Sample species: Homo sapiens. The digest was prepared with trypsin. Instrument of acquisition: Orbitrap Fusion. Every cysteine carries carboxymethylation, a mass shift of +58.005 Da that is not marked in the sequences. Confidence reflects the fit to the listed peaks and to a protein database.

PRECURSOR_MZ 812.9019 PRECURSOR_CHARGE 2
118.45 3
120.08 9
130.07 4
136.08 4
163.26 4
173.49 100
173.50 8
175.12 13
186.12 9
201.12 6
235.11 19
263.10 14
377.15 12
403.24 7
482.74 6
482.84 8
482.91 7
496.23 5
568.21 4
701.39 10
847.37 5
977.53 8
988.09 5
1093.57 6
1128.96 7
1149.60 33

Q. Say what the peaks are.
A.
m/z 175.12: y1 +R
m/z 403.24: y3 +LD
m/z 701.39: y6 +QAV
m/z 977.53: y8 +YI
m/z 1149.60: y10 +GD
m/z 263.10: b2 +DF
m/z 377.15: b3 +N
m/z 235.11: a2
m/z 120.08: F immonium
m/z 136.08: Y immonium

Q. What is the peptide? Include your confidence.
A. DFNVGDYIQAVLDR
Confidence in the match: almost certain

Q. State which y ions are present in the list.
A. y1, y3, y6, y8 and y10.

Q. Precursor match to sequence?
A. theoretical_mz=812.9019; error=0.0 ppm.

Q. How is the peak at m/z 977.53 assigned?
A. What appears at m/z 977.53 is y8, namely the last 8 residues (YIQAVLDR), charge 1+.

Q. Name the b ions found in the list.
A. b2 and b3.